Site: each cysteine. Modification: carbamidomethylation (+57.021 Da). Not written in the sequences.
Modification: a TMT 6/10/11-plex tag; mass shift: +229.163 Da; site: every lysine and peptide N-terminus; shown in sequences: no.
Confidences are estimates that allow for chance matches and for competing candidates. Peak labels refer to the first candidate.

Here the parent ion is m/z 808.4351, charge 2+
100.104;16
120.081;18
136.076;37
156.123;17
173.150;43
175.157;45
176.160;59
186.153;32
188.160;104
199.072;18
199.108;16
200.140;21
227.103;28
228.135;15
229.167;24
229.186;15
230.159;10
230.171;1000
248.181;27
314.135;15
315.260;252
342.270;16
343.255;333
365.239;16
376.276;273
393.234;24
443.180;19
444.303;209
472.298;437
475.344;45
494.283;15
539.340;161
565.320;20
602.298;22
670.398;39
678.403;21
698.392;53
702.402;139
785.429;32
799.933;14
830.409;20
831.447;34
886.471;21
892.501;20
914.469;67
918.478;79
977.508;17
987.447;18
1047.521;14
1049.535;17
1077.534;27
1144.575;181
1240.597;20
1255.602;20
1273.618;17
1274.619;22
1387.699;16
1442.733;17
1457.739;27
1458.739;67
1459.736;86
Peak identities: y1 376.28; y2 539.34; y3 702.40; y4 831.45; y5 918.48; y6 1047.52; y7 1144.58; y8 1273.62; b1 343.26; b2 472.30; b4 698.39; b5 785.43; b6 914.47; b7 1077.53; b8 1240.60; y8-H2O 1255.60; a1 315.26; a2 444.30; a4 670.40; a6 886.47; a7 1049.54; internal EP-CO 199.11; internal EP 227.10; internal PES 314.14; internal EPES 443.18; immonium Y 136.08; cleaved tag 230.17; y8 iso1 1274.62
Likeliest peptide: LEPESEYYK - 99%
Mods: only the fixed ones
Molecular formula: C69[13C]8H116N12[15N]2O23
Precursor mass error: +0.6 ppm
Protein: Angiopoietin-related protein 2 (Angptl2, Q9R045)
Observed mass: 1614.856 Da

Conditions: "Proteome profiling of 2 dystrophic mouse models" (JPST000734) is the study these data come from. Biological source: Mus musculus. Experimental condition: strain: C57BL/6 background; material: tibialis anterior muscle; health: mixed: healthy and Duchenne muscular dystrophy models; time: 16 weeks of age; multiplexed genotypes: wild type, mdx, mdx52 (3 mice each); fraction: IEF fraction 36. The digestion used trypsin. Acquired on Q Exactive with HCD.